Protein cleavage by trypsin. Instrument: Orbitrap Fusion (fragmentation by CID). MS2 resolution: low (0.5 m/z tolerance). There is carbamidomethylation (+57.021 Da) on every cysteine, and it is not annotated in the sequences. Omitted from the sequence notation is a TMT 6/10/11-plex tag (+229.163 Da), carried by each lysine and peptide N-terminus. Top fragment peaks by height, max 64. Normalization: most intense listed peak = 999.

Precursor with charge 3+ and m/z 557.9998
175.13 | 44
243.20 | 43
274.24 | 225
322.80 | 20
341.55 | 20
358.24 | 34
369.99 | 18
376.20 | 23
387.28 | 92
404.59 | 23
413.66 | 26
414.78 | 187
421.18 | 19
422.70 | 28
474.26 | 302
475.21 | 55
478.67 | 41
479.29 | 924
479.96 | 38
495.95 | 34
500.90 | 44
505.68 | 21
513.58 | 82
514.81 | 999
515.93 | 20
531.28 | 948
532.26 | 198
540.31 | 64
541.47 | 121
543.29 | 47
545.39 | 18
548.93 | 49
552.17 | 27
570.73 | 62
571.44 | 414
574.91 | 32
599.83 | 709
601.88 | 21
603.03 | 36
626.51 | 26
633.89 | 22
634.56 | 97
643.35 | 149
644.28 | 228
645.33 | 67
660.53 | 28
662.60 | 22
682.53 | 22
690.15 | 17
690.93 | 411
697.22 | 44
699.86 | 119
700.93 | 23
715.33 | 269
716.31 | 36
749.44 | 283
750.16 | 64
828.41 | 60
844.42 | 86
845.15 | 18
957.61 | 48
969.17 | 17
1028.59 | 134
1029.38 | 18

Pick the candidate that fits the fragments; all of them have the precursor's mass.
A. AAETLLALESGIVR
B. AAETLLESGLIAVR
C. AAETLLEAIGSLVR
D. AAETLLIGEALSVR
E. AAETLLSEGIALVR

Answer: C

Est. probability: 0.99
What each peak is:
y1: 175.13
y2: 274.24
y6(2+): 322.80
y3: 387.28
y8(2+): 422.70
y4: 474.26
y4 iso1: 475.21
y9(2+) or b7(2+): 479.29
b8(2+): 514.81
y5: 531.28
y5 iso1: 532.26
b9(2+): 571.44
b10(2+): 599.83
b11-H2O(2+): 634.56
b11(2+): 643.35
y6: 644.28
y6 iso1: 645.33
b12-H2O(2+): 690.93
b12(2+): 699.86
y7 or b5: 715.33
b13(2+): 749.44
b6: 828.41
y8: 844.42
b8: 1028.59